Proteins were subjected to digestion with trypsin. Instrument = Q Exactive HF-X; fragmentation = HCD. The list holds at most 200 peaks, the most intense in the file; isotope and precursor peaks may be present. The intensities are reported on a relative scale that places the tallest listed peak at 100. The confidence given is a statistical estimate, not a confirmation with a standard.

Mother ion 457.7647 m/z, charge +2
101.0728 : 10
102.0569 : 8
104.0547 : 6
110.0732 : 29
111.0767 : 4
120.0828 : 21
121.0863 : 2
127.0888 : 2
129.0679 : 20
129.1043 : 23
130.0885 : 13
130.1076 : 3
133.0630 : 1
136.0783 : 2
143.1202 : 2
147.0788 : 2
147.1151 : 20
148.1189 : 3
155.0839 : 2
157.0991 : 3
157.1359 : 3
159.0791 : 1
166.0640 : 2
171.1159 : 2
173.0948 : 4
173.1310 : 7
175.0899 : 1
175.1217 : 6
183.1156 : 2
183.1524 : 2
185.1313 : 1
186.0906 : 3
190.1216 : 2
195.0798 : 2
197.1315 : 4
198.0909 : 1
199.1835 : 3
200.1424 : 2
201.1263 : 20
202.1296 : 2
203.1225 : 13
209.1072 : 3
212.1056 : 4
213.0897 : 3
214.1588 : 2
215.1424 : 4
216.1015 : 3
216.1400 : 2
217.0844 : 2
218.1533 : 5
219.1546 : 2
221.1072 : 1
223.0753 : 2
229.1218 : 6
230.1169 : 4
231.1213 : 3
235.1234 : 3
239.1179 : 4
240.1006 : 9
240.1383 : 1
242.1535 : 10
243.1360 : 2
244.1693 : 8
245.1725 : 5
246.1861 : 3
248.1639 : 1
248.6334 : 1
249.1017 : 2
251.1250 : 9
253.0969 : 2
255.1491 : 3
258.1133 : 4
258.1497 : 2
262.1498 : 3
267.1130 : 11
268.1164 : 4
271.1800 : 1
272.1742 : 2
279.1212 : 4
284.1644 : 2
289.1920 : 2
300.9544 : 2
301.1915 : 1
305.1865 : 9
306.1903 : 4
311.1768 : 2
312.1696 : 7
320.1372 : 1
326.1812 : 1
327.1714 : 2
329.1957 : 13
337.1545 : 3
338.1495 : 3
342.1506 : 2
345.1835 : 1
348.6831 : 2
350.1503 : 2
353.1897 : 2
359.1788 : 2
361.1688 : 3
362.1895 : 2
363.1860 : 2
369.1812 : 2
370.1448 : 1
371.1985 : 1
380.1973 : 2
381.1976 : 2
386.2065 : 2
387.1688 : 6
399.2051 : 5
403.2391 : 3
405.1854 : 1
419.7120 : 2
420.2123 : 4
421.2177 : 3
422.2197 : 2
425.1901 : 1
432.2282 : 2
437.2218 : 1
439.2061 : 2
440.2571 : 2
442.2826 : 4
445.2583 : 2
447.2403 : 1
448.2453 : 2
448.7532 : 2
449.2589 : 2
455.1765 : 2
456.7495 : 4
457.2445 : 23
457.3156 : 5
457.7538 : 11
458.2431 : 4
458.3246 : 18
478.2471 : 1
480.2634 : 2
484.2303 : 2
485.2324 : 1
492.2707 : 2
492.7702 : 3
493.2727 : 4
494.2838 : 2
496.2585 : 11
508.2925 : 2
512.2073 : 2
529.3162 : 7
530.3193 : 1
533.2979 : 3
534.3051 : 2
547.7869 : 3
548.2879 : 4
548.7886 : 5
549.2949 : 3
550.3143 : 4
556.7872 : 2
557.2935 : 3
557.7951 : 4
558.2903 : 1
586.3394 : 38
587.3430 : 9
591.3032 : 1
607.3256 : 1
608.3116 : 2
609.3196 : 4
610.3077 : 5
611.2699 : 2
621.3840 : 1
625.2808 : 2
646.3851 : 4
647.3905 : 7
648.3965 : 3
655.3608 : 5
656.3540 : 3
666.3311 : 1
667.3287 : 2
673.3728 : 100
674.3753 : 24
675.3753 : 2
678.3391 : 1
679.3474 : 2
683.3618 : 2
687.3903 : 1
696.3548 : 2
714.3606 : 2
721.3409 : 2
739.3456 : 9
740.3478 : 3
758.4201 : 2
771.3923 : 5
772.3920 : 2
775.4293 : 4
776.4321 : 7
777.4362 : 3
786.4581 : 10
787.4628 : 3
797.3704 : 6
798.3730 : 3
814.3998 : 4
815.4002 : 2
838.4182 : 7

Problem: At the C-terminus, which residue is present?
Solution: Arginine, symbol R.

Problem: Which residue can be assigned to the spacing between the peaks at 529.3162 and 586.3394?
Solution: Difference 57.0232, in line with glycine (G) (residue mass 57.0215).

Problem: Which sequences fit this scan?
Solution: GAISGSLGPR
How sure: 99%
Other candidates: none

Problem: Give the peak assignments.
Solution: 175.1217 y1, 272.1742 y2, 329.1957 y3, 442.2826 y4, 529.3162 y5, 586.3394 y6, 673.3728 y7, 786.4581 y8, 129.0679 b2, 242.1535 b3, 386.2065 b5, 255.1491 y2-NH3, 312.1696 y3-NH3, 655.3608 y7-H2O, 311.1768 b4-H2O, 101.0728 a2, 214.1588 a3, 448.7532 p-H2O 2+, 240.1383 internal ISG-H2O, 258.1497 internal ISG, 345.1835 internal ISGS, 449.2589 p-H2O 2+ M+1, 530.3193 y5 M+1, 587.3430 y6 M+1, 674.3753 y7 M+1, 675.3753 y7 M+2, 787.4628 y8 M+1

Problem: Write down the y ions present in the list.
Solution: y1, y2, y3, y4, y5, y6, y7 and y8.

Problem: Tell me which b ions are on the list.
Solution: b2, b3 and b5.